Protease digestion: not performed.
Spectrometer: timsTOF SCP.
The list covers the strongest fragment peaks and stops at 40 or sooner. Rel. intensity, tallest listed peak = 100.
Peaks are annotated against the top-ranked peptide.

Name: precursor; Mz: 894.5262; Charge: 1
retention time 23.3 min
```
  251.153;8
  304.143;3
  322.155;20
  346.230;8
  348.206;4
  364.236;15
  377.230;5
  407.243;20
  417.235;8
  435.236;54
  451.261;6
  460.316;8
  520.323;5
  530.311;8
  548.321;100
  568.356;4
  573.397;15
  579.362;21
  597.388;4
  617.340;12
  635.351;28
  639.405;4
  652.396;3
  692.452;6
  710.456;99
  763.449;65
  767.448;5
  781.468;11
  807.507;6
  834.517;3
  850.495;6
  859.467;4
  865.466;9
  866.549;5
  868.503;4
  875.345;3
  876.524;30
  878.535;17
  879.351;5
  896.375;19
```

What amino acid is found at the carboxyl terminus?
Leucine or isoleucine (L/I).

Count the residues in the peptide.
It contains 8 residues.

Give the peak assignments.
460.316 y(4), 573.397 y(5), 710.456 y(6), 807.507 y(7), 322.155 b(3), 435.236 b(4), 548.321 b(5), 635.351 b(6), 763.449 b(7), 692.452 y(6)-H2O, 530.311 b(5)-H2O, 617.340 b(6)-H2O, 407.243 a(4), 520.323 a(5), 876.524 prec-H2O, 251.153 internal HL, 348.206 internal PHL, 364.236 internal HLI, 451.261 internal HLIS

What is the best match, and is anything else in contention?
SPHLISKL
Chance of being right: 90%

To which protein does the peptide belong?
Putative pre-mRNA-splicing factor ATP-dependent RNA helicase DHX32 (DHX32, Q7L7V1), residues 218 to 225.

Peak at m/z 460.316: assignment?
What appears at m/z 460.316 is y(4), namely the last 4 residues (ISKL), charge 1+.

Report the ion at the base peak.
That peak, m/z 548.321, is b(5): the first 5 residues (SPHLI), charge 1+.